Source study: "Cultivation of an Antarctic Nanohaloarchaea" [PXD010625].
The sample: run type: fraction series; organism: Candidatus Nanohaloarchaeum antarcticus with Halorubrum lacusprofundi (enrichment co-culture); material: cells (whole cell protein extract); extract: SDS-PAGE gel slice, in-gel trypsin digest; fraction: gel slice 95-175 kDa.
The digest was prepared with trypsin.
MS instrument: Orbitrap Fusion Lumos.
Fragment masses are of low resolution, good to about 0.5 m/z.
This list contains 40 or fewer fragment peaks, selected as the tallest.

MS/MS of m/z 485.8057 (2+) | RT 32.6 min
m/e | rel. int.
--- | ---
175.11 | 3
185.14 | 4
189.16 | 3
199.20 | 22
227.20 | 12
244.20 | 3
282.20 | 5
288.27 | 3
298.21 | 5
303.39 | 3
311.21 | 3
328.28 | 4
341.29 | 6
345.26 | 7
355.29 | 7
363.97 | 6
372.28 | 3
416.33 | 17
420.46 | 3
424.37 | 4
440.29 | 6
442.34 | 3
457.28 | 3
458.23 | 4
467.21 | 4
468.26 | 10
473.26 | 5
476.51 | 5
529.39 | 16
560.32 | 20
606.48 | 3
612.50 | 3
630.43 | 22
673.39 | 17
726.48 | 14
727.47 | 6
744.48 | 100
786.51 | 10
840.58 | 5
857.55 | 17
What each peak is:
175.11 → y1 +R
288.27 → y2 +L
345.26 → y3 +G
416.33 → y4 +A
529.39 → y5 +L
630.43 → y6 +T
744.48 → y7 +N
857.55 → y8 +L
227.20 → b2 +LL
341.29 → b3 +N
442.34 → b4 +T
328.28 → y3-NH3
612.50 → y6-H2O
726.48 → y7-H2O
840.58 → y8-NH3
424.37 → b4-H2O
199.20 → a2
Ranking:
#1 LLNTLAGLR | high, 99%
PTMs: none